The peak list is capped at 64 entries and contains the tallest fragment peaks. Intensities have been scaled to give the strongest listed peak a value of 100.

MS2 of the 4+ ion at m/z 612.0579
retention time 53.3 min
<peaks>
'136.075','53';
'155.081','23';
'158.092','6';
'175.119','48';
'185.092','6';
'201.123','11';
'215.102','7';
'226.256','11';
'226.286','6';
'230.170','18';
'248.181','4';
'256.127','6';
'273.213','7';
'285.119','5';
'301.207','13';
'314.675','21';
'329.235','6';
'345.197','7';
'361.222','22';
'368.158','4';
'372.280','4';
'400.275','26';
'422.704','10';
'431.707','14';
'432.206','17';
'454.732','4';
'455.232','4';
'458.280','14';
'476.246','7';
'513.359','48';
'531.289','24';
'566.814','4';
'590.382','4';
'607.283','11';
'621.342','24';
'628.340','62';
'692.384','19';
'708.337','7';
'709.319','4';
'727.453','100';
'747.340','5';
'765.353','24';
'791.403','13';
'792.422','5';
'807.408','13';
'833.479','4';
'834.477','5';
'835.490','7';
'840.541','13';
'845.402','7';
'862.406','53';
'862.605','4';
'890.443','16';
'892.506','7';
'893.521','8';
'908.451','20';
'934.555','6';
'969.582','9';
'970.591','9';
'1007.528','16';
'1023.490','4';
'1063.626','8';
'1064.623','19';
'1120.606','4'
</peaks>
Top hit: (tmt)-DLYAN(deam)TVLSGGTTMYPGIADR
Certainty: confident
Chemical formula: C104[13C]4H170N25[15N]O36S; Monoisotopic mass: 2444.2096 Da; Precursor error: -2.9 ppm; Intensity explained: 39%; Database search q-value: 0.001; Precursor neutral mass: 2444.202 Da; Order not fixed by the main ion series: S9-T12, T13-M14, G17-D20
What each peak is: 136.075 (Y immonium), 158.092 (y1-NH3), 175.119 (y1), 230.170 (tag ion), 314.675 (y6^2), 345.197 (b1), 458.280 (b2), 531.289 (y5), 621.342 (b3), 628.340 (y6), 692.384 (b4), 791.403 (y7), 807.408 (b5), 890.443 (b6-H2O), 908.451 (b6), 1007.528 (b7), 1023.490 (y9), 1120.606 (b8)

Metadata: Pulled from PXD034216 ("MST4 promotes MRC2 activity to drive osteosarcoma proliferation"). Sample species: Homo sapiens. The sample: strain: SaOS-2; material: osteosarcoma cells; tmt mix: MST4 overexpression and empty vector control, three replicates each. Digest: trypsin. Fragmentation was carried out by HCD, with Orbitrap Fusion as the instrument.